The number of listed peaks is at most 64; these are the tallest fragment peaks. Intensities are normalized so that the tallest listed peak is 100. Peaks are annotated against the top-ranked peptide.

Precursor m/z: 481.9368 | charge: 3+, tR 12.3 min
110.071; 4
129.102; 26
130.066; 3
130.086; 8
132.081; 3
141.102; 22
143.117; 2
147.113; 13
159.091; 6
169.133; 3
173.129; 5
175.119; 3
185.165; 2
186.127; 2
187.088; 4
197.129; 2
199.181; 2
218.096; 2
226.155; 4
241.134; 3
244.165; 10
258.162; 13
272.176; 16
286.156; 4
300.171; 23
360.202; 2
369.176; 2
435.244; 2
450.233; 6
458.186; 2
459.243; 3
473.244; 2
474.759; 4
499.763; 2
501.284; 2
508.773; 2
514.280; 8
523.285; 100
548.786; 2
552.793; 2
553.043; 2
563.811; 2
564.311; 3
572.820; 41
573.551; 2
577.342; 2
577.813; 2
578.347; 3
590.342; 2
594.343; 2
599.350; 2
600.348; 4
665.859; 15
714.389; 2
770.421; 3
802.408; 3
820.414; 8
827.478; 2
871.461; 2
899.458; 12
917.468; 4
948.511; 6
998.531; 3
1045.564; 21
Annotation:
147.113  y1 +K
820.414  y7
948.511  y8 +K
474.759  y8^2+
1045.564  y9 +P
523.285  y9^2+
572.820  y10^2+ +V
665.859  y11^2+ +W
300.171  b2 +IW
129.102  y1-H2O
130.086  y1-NH3
130.066  y2-NH3^2+
802.408  y7-H2O
514.280  y9-H2O^2+
563.811  y10-H2O^2+
564.311  y10-NH3^2+
272.176  a2
169.133  int VP-CO
197.129  int VP
226.155  int PK
258.162  int WV-CO
286.156  int WV
159.091  imm. W
Interpretation: IWVPKSRETAEK
Est. probability: 99%
Precursor mass error: +0.3 ppm | Share of listed intensity explained: 70% | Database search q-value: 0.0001 | Protein: succinate dehydrogenase (Amuc_0985, B2UQS9) | Residues: 301-312 | Observed mass: 1442.789 Da | Order not fixed by the main ion series: S6-E11

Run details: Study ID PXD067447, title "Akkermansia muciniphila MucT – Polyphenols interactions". Sample source (organism): Akkermansia muciniphila ATCC BAA-835. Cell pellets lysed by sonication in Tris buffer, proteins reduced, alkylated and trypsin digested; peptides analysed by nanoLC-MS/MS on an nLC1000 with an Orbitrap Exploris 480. Sample conditions: strain: MucT (ATCC BAA-835); material: cells; medium: basal medium; treatment: vehicle control; time: 21 h. Cleaved with trypsin. Fragmentation was carried out by HCD, with Orbitrap Exploris 480 as the instrument.